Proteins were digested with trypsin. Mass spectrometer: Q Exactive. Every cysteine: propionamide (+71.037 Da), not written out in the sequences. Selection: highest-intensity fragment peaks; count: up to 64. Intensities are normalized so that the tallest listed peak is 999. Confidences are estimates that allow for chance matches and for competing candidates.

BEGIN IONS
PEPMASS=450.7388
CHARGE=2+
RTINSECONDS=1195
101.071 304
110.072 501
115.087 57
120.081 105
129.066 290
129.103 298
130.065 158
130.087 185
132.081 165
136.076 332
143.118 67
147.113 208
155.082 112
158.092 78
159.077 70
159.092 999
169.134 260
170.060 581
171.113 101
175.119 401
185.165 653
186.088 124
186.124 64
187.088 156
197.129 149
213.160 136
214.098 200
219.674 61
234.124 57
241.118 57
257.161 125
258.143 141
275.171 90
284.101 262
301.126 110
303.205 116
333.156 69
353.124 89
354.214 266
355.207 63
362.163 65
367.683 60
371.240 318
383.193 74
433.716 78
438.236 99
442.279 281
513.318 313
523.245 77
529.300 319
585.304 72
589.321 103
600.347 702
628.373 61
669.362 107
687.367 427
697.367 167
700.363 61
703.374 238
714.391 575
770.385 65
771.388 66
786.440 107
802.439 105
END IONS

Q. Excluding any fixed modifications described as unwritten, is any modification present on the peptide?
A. No modifications to list.

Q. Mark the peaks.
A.
- y1+, 175.119
- y3+, 371.240
- y4+, 442.279
- y5+, 513.318
- y5++, 257.161
- y6+, 600.347
- y7+, 714.391
- b2+, 301.126
- y1-NH3+, 158.092
- y3-NH3+, 354.214
- y7-NH3+, 697.367
- b2-NH3+, 284.101
- immonium W, 159.092

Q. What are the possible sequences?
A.
* WNSAAPVR (very strong, 99%)

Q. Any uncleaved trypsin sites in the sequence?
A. The peptide contains none.

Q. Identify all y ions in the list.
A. y1, y3, y4, y5, y6 and y7.

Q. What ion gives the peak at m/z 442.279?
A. m/z 442.279 is labelled y4+, which refers to the last 4 residues (APVR), charge 1+.

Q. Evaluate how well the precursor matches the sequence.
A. We calculate m/z 450.7380, so the error is +1.9 ppm.